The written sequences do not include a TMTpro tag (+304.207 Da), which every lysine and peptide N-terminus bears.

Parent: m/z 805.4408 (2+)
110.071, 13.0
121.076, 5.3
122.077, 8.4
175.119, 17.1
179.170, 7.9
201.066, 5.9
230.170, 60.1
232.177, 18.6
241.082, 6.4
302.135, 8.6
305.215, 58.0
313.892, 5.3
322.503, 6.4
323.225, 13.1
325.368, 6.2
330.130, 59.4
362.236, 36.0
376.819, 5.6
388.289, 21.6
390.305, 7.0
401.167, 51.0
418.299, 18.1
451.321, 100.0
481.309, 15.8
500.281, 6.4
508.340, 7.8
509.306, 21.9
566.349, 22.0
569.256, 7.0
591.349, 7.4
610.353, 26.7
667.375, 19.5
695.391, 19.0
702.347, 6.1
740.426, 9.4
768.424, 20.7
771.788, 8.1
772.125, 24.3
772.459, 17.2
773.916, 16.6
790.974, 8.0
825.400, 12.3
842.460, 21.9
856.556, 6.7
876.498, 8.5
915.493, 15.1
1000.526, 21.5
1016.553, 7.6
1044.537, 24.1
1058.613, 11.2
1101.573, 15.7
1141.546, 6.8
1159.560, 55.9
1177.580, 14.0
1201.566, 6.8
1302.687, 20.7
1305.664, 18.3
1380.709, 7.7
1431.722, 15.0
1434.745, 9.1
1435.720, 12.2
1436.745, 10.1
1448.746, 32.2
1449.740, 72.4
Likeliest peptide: GFTGTFEDK - high
Modifications: only the fixed ones
Chemical formula: C61[13C]14H114N12[15N]4O22
Cleavages seen: 8 of 8
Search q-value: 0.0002
Source protein: Platelet-derived growth factor receptor beta (Pdgfrb, P05622)
Neutral mass: 1608.867 Da
Fragment matches: intact tag = 305.22, b1 = 362.24, y1 = 451.32, a2 = 481.31, b2 = 509.31, y2 = 566.35, b3 = 610.35, b4 = 667.38, y3 = 695.39, a5 = 740.43, b5 = 768.42, y4 = 842.46, b6 = 915.49, y6 = 1000.53, b7 = 1044.54, y7 = 1101.57, b8-H2O = 1141.55, b8 = 1159.56

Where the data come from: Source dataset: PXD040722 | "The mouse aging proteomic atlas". The sample is from Mus musculus. The sample: strain: C57BL/6J; genotype: wild type; mixed in run: ages 6, 15, 24 and 30 months. Proteins were proteolysed with trypsin. MS instrument: Orbitrap Fusion Lumos.